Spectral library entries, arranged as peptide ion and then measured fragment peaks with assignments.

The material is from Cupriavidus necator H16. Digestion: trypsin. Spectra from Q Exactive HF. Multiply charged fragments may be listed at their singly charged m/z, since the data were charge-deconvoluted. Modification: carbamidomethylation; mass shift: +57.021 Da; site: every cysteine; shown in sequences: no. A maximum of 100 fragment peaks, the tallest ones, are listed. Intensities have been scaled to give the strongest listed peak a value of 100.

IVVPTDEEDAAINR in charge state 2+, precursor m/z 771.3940
110.072 1
116.071 2
129.102 2
136.890 1
169.134 2 int VP-CO
171.113 14 int PT-CO
175.119 8 y1
181.098 1 int PT-H2O
185.165 65 a2
197.129 2 int VP
199.108 11 int PT
213.160 100 b2
217.082 2 int TD
245.076 2 int DE
267.207 2
272.135 2 y2-NH3
289.162 5 y2
296.125 2 int PTD-H2O
312.227 5 b3
314.135 6 int PTD
359.106 1
402.247 4 y3
443.176 4 int PTDE
473.284 6 y4
544.237 2
544.321 18 y5
572.212 3
606.786 1
659.349 7 y6
665.316 2 y12++
687.246 1 int PTDEED
758.272 1
788.389 10 y7
899.418 1 y8-H2O
917.434 10 y8
1032.467 11 y9
1133.507 17 y10
1143.486 2
1212.550 5 y11-H2O
1230.562 73 y11
1232.552 3
1329.626 4 y12
Reliability: 0.99

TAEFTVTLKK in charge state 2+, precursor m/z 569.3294
101.071 17
102.056 12 Imm-E
111.527 9
120.081 31 Imm-F
125.552 7
129.102 42 y1-H2O
145.097 100 a2
147.113 20 y1
173.092 67 b2
187.343 6
201.123 10 int TV
211.798 34
244.166 16
302.134 10 b3
423.177 7
489.344 10 y4
689.459 12 y6
708.338 9
826.774 8
836.524 12 y7
840.377 8
904.916 8
965.573 11 y8
1045.088 8
Reliability: 0.99

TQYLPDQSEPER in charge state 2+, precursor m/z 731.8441
101.072 3 Imm-Q
110.072 2
119.082 42
126.792 1
129.066 2
129.103 4
136.076 10 Imm-Y
169.060 1
175.119 10 y1
178.050 3
186.087 2
195.077 17
202.119 4 a2
210.126 10
212.104 4 b2-H2O
213.088 4 b2-NH3
230.114 100 b2
249.160 6 int YL-CO
277.154 2 int YL
341.143 3 int PDQ
348.155 2
375.168 2 b3-H2O
376.152 2 b3-NH3
384.187 3 y3-NH3
393.177 39 b3
401.215 10 y3
408.848 2
506.254 2
557.216 3
617.290 3 y5
745.349 13 y6
860.380 2 y7
957.429 63 y8
1070.502 13 y9
1233.575 22 y10
Reliability: 0.99

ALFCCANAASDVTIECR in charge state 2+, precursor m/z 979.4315
120.081 100 Imm-F
133.043 28 Imm-C(cam)
136.514 10
157.134 29 a2
165.102 22
169.098 10
175.119 14 y1
178.065 17
185.128 30 b2
210.201 8
211.827 15
211.851 22
283.794 7
301.097 8
308.106 17 int FC
331.440 8
332.199 10 b3
335.148 38 y2
377.128 9
392.106 10 int CCA
448.170 7
464.191 21 y3
468.136 8 int FCC
491.436 9
577.277 11 y4
678.320 16 y5
777.392 15 y6
892.433 9
1050.481 45 y9
1121.523 10 y10
1235.567 47 y11
1306.609 33 y12
1466.624 34 y13
1626.639 12 y14
Reliability: 0.99